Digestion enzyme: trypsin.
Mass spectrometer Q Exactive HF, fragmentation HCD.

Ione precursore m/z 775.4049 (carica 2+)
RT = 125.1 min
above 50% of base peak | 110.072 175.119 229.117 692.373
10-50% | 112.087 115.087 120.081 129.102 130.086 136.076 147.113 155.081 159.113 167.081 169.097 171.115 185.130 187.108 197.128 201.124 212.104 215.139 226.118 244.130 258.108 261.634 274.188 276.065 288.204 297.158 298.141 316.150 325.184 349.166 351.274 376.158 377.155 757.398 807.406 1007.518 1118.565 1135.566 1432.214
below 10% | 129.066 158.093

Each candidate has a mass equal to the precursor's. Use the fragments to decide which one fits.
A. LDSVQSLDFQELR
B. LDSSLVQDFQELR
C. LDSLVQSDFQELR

Option A: LDSVQSLDFQELR. Looking at matched b and y ions, we get 8 for A, 6 for B and 6 for C.

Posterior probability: 99%
Peak assignments: 112.087 imm R-NH3; 120.081 imm F; 158.093 y1-NH3; 159.113 int(SV-CO); 169.097 int(SV-H2O); 175.119 y1; 187.108 int(SV); 201.124 a2; 229.117 b2; 258.108 int(QE); 288.204 y2; 298.141 b3-H2O; 316.150 b3; 692.373 y5; 807.406 y6; 1007.518 y8; 1118.565 y9-NH3; 1135.566 y9